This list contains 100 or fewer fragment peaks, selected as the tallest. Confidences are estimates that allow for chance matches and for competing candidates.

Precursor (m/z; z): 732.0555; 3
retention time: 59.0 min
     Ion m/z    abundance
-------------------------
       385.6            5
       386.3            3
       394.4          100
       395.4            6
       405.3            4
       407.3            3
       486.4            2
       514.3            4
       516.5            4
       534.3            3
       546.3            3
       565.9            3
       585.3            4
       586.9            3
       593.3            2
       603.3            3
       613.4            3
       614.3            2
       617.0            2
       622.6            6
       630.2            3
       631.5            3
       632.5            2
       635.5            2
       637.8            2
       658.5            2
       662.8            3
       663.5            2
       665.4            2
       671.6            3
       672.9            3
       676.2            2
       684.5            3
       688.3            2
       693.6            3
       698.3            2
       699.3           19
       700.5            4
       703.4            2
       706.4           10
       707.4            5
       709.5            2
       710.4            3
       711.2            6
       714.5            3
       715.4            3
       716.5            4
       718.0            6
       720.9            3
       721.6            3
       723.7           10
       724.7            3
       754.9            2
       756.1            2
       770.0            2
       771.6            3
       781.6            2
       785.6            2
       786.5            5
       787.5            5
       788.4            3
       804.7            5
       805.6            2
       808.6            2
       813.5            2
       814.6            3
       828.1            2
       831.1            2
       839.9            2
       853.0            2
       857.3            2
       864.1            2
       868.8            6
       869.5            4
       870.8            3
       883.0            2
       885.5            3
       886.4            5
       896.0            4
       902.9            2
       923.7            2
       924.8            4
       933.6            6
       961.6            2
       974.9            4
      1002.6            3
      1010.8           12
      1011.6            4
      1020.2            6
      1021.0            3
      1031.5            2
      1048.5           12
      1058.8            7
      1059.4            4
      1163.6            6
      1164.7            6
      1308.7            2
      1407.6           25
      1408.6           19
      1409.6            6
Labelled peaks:
y3: 405.3
y4: 534.3
y6: 787.5
y6^2+: 394.4
b5: 786.5
b6: 885.5
b7: 1048.5
b8: 1163.6
b10: 1407.6
b15^2+: 1010.8
y6 13C: 788.4
Putative IDs:
1) [TMT6plex]-LTTLQVYDEDPREMVR (0.99)
Mods: a TMT 6/10/11-plex tag on the N-terminus; Formula: C92[13C]4H157N24[15N]O31S; Monoisotopic mass: 2193.1303 Da; Error: +6.6 ppm; Protein match: tRNA endonuclease ANKZF1 (Ankzf1, Q80UU1); Location: 367-382; Taxon: Mus musculus; Residues the ladder does not order: L1-Q5, E9-D10, P11-R12, M14-V15

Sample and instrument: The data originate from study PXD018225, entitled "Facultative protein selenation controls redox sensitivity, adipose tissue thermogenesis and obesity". The sample was taken from Mus musculus. For digestion, trypsin was used. Recorded with CID fragmentation (instrument: LTQ Orbitrap Velos). Low-resolution MS/MS; allow 0.5 m/z on fragment masses.